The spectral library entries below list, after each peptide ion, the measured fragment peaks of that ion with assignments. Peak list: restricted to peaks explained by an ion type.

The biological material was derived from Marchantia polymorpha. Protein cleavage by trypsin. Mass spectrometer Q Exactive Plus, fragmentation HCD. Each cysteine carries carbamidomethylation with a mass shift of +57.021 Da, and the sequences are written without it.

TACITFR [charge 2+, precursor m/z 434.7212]
120.0806	18	imm F
133.0427	34	imm C(cam)
145.0968	91	a2
155.0807	4	b2-H2O
158.0916	8	y1-NH3
173.0914	29	b2
175.1184	36	y1
232.0739	4	AC internal
246.1263	21	CI-CO internal
274.1214	6	CI internal
322.1871	7	y2
333.1210	8	b3
339.6717	6	y5-H2O(2+)
340.1661	4	y5-NH3(2+)
348.6795	11	y5(2+)
406.2072	5	y3-NH3
423.2336	53	y3
536.3176	44	y4
696.3478	100	y5
767.3892	13	y6
Assignment confidence: secure, 99%

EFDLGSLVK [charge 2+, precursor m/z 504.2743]
102.0552	13	a1
120.0808	62	imm F
129.1021	15	y1-H2O
130.0862	28	y1-NH3
147.1125	56	y1
171.1127	3	LG internal
185.1645	10	LV-CO internal
201.1229	38	SL internal
213.1587	5	LV internal
228.1696	4	y2-H2O
229.1177	9	DL internal
235.1076	3	FD-CO internal
240.1336	24	LGS-H2O internal
246.1806	46	y2
249.1228	81	a2
258.1444	33	LGS internal
259.1073	57	b2-H2O
263.1019	6	FD internal
277.1169	6	b2
286.1393	3	DLG internal
308.7041	3	y6(2+)
357.2123	14	y7-H2O(2+)
359.2645	13	y3
371.2296	5	LGSL internal
373.1713	9	DLGS internal
374.1336	43	b3-H2O
392.1427	4	b3
446.2967	23	y4
485.3068	9	y5-H2O
487.2160	9	b4-H2O
544.2391	10	b5-H2O
616.4019	60	y6
631.2731	4	b6-H2O
713.4190	8	y7-H2O
714.4033	3	y7-NH3
731.4283	100	y7
878.4986	7	y8
Assignment confidence: secure, 99%

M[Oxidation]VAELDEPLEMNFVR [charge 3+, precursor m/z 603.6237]
102.0552	37	imm E
104.0531	18	imm M
120.0809	99	imm F
171.1126	7	VA internal
173.0919	12	AE-CO internal
175.1184	26	y1
183.1489	36	PL-CO internal
201.0868	11	AE internal
211.1443	21	PL internal
219.1160	24	a2
225.1235	7	EL-H2O internal
229.1176	8	LD internal
243.1329	10	EL internal
247.1109	24	b2
318.1481	13	b3
340.1862	10	EPL internal
421.2541	9	y3
447.1899	18	b4
503.2616	35	y8(2+)
535.2988	31	y4
560.2719	12	b5
666.3357	60	y5
675.3000	24	b6
740.3447	9	b7-CH4SO
777.3726	10	y6-H2O
778.3554	8	y6-NH3
795.3793	100	y6
804.3411	35	b7
908.4686	31	y7
1005.5238	24	y8
Assignment confidence: secure, 99%